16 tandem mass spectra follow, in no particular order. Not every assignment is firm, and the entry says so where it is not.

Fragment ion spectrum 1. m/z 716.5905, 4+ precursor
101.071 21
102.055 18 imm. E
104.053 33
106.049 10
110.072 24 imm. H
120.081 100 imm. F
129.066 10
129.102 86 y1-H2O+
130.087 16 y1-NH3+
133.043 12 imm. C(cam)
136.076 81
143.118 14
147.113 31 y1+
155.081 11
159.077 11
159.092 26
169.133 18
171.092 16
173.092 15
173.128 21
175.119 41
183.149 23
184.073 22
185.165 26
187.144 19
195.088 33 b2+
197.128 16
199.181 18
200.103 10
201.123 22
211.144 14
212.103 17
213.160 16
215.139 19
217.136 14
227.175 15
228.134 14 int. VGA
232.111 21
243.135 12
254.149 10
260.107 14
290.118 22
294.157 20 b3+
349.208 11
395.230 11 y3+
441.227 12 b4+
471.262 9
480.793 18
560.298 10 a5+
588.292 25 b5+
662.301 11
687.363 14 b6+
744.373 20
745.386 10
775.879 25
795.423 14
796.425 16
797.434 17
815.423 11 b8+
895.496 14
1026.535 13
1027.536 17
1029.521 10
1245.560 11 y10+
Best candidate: GHVFFVGATAEC[Carbamidomethyl]VLESEDDKFETFK isolated at M+1 [very likely, 90%]
Modifications: carbamidomethylation on C12 | Monoisotopic mass: 2861.3218 Da | Order not shown by the fragments: G1-H2, G7-A8, T9-E15, S16-E22, T23-F24

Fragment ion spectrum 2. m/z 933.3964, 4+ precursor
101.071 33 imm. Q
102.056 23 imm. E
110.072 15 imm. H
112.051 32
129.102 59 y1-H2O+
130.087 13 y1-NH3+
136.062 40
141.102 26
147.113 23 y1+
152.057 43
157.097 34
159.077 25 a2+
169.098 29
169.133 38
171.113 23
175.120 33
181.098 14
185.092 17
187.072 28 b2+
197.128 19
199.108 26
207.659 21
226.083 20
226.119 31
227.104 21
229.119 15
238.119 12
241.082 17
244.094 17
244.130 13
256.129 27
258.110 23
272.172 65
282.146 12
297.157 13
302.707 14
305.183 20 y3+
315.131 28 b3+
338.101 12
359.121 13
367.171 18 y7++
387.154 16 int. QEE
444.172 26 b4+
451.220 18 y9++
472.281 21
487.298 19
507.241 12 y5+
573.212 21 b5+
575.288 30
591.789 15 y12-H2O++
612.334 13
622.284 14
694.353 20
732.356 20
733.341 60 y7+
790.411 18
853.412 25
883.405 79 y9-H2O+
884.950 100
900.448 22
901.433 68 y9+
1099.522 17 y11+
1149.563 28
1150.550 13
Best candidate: DAQEEVEAPVPEDSHNADETAGS[Phospho]ATPTPAPESN[Deamidated]GTK isolated at M+1 [very likely, 90%]
Modifications: phosphorylation on S23 and deamidation on N33 | Monoisotopic mass: 3728.5487 Da | Order not shown by the fragments: D1-A2, V6-T25, P26-T27, P28-A29, P30-E31, S32-N33, G34-T35

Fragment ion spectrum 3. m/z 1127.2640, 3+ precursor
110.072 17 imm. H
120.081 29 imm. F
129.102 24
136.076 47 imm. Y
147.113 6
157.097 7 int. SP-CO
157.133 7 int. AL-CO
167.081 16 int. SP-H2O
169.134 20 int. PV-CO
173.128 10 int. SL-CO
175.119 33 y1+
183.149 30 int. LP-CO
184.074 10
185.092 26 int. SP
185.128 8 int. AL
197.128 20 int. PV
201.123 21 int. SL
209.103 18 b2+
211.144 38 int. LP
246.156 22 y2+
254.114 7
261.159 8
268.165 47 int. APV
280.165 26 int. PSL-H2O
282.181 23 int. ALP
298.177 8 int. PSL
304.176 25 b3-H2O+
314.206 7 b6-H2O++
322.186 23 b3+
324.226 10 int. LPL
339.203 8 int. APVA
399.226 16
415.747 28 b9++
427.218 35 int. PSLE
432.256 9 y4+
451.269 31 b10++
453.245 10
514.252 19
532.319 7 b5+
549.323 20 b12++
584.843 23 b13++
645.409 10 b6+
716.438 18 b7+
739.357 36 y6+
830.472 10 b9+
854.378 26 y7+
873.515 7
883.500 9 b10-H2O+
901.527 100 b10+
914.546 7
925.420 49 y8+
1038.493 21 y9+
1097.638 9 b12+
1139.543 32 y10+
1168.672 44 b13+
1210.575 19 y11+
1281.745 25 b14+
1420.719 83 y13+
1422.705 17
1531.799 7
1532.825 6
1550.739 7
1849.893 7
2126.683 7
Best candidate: HALPLLAGGAPVAIYSPSLEPLATLADC[Carbamidomethyl]FSVAR isolated at M+2 [near certain, 99%]
Modifications: carbamidomethylation on C28 | Monoisotopic mass: 3376.7853 Da | Order not shown by the fragments: H1-A2, P4-L5, P11-V12, Y15-E20, P21-L22, C28-F29, S30-V31

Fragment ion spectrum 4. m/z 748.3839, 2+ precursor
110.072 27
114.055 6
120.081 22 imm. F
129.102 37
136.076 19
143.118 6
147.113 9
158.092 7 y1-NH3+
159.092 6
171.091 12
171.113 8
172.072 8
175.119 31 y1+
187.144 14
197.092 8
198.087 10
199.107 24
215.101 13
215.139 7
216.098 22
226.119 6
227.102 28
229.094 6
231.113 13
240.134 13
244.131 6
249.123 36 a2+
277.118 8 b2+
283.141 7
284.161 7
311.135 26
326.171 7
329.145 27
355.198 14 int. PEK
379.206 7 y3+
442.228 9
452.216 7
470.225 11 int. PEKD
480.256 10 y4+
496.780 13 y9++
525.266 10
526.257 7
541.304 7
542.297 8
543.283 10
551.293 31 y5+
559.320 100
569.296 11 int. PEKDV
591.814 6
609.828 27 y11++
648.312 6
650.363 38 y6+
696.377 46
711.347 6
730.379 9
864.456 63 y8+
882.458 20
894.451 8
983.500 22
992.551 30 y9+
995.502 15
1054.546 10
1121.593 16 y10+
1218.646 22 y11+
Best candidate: EFPEKDVVATFGR isolated at M+1 [near certain, 99%]
Modifications: none | Monoisotopic mass: 1493.7514 Da | Order not shown by the fragments: E1-F2, D6-V7, F11-G12

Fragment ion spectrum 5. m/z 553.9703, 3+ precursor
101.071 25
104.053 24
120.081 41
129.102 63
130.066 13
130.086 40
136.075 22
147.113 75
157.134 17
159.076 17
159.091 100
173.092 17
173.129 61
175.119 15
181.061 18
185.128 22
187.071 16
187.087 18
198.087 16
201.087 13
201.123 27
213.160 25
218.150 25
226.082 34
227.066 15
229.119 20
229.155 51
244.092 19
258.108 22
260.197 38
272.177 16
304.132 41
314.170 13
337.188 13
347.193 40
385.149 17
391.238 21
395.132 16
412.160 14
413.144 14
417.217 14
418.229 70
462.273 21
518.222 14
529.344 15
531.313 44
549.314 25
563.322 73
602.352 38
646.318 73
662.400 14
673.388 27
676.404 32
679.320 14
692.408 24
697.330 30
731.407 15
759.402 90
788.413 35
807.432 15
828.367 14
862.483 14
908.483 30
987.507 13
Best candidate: not identified

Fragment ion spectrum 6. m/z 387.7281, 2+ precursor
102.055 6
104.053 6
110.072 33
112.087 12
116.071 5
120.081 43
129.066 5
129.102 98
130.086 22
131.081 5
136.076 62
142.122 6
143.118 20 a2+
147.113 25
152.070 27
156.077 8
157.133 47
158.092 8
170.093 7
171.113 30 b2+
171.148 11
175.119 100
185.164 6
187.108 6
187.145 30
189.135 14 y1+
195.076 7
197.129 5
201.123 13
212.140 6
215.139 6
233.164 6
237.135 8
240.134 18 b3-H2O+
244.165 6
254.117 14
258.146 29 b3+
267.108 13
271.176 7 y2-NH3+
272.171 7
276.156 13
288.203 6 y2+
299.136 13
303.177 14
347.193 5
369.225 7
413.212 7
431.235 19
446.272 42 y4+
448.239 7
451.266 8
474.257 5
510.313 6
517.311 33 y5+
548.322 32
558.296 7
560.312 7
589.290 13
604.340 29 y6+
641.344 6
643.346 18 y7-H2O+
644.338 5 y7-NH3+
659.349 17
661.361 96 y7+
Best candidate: IGSAGTVR[Methyl] [likely, 65%] or something unlisted [long shot, 35%]

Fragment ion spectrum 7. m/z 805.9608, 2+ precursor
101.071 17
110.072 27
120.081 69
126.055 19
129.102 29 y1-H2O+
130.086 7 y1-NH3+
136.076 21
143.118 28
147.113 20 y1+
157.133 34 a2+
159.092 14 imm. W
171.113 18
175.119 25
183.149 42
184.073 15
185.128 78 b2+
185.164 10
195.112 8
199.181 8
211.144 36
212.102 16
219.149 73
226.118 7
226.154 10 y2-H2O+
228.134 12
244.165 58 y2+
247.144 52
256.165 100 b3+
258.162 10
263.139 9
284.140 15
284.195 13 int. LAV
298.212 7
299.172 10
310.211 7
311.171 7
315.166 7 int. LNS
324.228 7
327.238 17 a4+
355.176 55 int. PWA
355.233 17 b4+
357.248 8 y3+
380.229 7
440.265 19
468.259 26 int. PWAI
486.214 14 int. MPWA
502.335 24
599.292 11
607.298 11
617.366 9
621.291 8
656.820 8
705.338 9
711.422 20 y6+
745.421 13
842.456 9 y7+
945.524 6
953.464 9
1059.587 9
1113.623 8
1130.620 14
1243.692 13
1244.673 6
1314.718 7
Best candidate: ALAVLNSVMPWAIPK isolated at M+1 [very likely, 95%]
Modifications: none | Monoisotopic mass: 1608.9062 Da | Order not shown by the fragments: A1-L2, L5-V8, P10-A12

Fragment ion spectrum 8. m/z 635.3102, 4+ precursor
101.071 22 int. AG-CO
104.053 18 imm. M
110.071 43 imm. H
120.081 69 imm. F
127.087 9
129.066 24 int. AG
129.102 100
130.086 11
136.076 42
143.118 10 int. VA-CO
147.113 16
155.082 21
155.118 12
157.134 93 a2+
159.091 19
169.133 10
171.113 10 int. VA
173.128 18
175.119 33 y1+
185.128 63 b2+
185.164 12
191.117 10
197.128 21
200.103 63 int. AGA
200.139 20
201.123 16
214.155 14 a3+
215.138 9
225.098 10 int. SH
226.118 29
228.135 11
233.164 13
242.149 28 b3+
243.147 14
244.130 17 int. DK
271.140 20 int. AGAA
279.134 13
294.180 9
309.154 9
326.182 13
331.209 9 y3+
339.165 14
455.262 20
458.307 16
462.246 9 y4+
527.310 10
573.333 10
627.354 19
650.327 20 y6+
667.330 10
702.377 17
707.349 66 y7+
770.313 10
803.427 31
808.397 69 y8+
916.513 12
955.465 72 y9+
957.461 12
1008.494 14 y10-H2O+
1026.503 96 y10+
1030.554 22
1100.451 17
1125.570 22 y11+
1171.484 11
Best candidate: IAGAAMASHMDIDKVAFTGSTMVGR isolated at M+1 [very likely, 90%]
Modifications: none | Monoisotopic mass: 2536.2236 Da | Order not shown by the fragments: I1-A2, A4-K14, S20-T21, V23-G24

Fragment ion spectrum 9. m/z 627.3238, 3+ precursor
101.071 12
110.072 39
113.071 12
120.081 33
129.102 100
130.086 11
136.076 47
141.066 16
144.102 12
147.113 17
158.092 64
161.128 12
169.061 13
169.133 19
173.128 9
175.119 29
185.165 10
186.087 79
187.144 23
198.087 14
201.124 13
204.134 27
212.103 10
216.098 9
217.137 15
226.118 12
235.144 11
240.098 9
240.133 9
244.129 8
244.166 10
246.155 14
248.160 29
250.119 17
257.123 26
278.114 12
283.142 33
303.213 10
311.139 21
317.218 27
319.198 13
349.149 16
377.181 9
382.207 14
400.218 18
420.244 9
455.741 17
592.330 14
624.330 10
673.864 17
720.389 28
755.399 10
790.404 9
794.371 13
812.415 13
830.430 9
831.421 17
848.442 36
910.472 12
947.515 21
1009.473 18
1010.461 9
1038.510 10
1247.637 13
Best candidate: not identified

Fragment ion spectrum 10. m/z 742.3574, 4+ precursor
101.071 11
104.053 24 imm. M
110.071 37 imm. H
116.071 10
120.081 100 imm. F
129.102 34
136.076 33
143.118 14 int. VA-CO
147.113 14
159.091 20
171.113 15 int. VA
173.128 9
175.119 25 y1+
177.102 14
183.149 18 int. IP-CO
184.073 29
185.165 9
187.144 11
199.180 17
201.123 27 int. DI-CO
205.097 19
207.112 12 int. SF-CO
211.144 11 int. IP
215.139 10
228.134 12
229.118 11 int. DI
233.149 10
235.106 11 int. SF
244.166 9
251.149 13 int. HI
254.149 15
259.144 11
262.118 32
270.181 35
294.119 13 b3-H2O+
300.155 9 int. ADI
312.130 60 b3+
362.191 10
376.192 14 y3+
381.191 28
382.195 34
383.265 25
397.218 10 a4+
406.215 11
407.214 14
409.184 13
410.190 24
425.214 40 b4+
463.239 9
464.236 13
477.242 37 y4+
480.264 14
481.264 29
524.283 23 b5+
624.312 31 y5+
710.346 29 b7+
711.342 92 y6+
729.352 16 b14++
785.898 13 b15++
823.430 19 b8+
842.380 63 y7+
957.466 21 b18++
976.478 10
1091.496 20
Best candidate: SSHIVADIPGLHDDILDDPLMSFTSNR isolated at M+1 [very likely, 90%]
Modifications: none | Monoisotopic mass: 2964.4287 Da | Order not shown by the fragments: S1-H3, A6-D7, P9-D14, L16-D18, P19-L20, S25-N26

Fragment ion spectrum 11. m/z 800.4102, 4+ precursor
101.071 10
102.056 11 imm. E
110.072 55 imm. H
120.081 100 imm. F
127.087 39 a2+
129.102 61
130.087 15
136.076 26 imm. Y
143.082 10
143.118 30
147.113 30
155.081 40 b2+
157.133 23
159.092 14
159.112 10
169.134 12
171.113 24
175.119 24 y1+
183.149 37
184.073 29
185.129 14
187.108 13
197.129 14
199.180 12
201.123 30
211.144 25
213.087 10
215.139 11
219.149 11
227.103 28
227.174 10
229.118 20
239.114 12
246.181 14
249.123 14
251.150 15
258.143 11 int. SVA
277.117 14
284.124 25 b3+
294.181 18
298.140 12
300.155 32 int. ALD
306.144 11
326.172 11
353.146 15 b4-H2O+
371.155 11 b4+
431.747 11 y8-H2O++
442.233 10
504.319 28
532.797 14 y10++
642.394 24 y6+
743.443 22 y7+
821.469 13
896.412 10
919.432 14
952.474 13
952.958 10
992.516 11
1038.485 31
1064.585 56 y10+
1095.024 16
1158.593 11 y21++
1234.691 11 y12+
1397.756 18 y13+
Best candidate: GPESVALDISFVGYDHIYGIPSHTGPLSLR isolated at M+1 [very likely, 90%]
Modifications: none | Monoisotopic mass: 3196.6193 Da | Order not shown by the fragments: G1-P2, V5-I9, S10-I17, G19-I20, P21-H23, G25-L29

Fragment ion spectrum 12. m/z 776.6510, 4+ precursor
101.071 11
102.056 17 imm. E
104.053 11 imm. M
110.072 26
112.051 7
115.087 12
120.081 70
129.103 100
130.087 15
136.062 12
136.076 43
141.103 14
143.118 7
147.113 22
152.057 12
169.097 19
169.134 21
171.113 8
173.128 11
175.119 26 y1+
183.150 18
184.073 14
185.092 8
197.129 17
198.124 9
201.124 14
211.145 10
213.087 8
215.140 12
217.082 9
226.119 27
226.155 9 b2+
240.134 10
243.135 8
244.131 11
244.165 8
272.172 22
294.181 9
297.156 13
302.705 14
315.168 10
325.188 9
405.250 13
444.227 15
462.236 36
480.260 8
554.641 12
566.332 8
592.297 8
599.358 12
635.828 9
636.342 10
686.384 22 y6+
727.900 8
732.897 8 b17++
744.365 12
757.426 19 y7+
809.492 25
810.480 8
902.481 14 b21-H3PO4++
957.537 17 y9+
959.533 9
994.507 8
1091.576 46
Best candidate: KPVGGVGSRPGTAGTAAGS[Phospho]VNLMSLASPEVVR isolated at M+1 [likely, 80%] or something unlisted [long shot, 20%]

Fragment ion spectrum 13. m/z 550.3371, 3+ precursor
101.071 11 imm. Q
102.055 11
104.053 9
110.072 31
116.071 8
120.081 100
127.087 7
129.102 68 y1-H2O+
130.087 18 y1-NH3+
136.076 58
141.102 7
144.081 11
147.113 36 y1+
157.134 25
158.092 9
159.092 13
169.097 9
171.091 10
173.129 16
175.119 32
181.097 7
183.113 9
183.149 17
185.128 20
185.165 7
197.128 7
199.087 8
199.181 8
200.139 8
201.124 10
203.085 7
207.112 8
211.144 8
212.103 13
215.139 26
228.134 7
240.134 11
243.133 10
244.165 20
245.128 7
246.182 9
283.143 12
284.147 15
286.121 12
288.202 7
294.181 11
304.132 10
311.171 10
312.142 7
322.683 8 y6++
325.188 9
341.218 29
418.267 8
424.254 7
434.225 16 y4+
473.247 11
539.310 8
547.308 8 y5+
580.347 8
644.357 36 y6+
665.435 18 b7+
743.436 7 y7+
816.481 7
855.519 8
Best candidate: LKIPAAAIQVPIGSE[Methyl]K [toss-up, 40%] or something unlisted [toss-up, 60%]

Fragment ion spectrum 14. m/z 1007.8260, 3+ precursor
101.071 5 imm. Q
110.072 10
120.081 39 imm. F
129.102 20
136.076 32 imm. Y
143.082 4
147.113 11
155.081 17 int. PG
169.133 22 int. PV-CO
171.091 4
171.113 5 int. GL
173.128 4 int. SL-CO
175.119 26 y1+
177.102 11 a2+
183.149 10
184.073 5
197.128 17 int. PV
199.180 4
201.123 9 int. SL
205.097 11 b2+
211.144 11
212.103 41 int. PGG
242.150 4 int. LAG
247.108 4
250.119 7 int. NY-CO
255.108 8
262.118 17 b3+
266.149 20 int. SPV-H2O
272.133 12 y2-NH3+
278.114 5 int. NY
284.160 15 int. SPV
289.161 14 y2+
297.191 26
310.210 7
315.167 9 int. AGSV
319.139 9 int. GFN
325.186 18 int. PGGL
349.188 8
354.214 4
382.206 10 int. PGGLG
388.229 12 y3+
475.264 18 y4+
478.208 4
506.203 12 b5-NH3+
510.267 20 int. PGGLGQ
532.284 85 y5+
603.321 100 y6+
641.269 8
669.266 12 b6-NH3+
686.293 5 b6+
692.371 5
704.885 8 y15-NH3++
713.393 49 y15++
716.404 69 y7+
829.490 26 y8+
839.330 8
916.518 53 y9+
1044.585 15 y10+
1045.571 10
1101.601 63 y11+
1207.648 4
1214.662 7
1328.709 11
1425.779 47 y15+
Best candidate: GFGFNYSTYSSPVSTPGGLGQSLLAGSVNR isolated at M+1 [very likely, 90%] or GFGFN[Deamidated]YSTYSSPVSTPGGLGQSLLAGSVNR [long shot, 5%]
A deamidated peptide is hard to tell from a heavier isotope of the unmodified one.
Modifications: none | Monoisotopic mass: 3019.4676 Da | Order not shown by the fragments: G1-F2, F4-Y6, S7-T15, P16-L19

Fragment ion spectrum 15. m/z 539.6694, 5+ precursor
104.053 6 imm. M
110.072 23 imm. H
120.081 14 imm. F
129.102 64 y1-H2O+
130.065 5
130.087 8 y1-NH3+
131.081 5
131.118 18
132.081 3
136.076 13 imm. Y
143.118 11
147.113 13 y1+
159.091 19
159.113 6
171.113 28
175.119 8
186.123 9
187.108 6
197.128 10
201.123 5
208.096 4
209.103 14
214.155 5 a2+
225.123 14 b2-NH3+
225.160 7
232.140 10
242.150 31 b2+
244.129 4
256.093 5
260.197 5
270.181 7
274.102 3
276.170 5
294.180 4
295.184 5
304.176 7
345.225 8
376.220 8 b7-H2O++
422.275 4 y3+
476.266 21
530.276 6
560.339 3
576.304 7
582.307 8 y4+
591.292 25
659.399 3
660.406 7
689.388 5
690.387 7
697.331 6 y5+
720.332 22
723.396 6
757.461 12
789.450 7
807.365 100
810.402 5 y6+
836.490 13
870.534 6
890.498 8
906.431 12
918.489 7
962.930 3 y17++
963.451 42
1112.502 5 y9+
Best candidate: IQLQTGKPTAGADHYNGMLDC[Carbamidomethyl]FKK isolated at M+1 [very likely, 85%] or something unlisted [long shot, 15%]
Modifications: carbamidomethylation on C21 | Monoisotopic mass: 2692.3101 Da | Order not shown by the fragments: I1-Q2, L3-K7, P8-Y15, N16-M18, F22-K23

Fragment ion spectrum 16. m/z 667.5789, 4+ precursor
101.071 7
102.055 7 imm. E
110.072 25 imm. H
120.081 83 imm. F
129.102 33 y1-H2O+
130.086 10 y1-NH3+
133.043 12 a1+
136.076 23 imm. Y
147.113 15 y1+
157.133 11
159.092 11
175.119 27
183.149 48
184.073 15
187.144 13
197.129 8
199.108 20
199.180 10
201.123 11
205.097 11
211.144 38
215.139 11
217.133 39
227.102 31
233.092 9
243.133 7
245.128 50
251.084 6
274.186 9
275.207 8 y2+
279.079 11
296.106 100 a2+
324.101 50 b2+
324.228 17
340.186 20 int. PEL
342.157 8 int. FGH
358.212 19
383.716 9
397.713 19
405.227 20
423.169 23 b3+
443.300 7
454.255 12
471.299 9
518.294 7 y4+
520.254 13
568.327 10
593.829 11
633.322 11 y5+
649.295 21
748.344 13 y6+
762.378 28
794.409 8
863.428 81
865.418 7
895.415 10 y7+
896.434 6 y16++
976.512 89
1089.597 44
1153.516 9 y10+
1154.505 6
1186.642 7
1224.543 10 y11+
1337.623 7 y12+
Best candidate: C[Carbamidomethyl]YVPELIFGHLLAGSNFDDNEKK isolated at M+1 [near certain, 99%]
Modifications: carbamidomethylation on C1 | Monoisotopic mass: 2665.2846 Da | Order not shown by the fragments: C1-Y2, P4-I7, F8-L11, G14-N16, N20-E21

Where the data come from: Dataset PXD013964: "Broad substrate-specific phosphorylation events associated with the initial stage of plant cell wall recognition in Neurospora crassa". In terms of species, the sample is from Neurospora crassa. Protein cleavage by trypsin. Instrument used: Q Exactive.